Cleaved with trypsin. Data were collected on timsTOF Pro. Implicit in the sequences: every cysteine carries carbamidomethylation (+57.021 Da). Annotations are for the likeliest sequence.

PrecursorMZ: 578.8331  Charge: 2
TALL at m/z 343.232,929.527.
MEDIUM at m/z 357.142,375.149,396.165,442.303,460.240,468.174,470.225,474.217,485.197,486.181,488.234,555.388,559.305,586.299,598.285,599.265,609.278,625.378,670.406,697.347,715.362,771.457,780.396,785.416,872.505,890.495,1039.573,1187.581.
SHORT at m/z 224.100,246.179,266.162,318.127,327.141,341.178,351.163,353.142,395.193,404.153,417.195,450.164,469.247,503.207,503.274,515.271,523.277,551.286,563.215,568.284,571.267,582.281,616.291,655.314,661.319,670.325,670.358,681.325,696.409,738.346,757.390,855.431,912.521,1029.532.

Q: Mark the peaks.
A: y2 = 246.179, internal-TTD = 318.127, y3 = 343.232, internal-GTTD = 375.149, y4 = 442.303, b5-H2O = 469.247, b5-NH3 = 470.225, y5 = 555.388, y6 = 670.406, b7-H2O = 697.347, b7 = 715.362, y7 = 771.457, y8 = 872.505, y9-NH3 = 912.521, y9 = 929.527, y10-H2O = 1039.573

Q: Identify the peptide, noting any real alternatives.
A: VQGTTDIVPVK, 0.99

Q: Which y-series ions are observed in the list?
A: y2, y3, y4, y5, y6, y7, y8 and y9.

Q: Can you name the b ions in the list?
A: b7.

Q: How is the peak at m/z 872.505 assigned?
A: Ion: y8. m/z: 872.505. Corresponds to the last 8 residues (TTDIVPVK), charge 1+.

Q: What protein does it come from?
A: LOW QUALITY PROTEIN: complement factor I (cfi, A0ABM3EF61, Salmo salar), residues 506 to 516 (not unique: other genes encoding it, 1).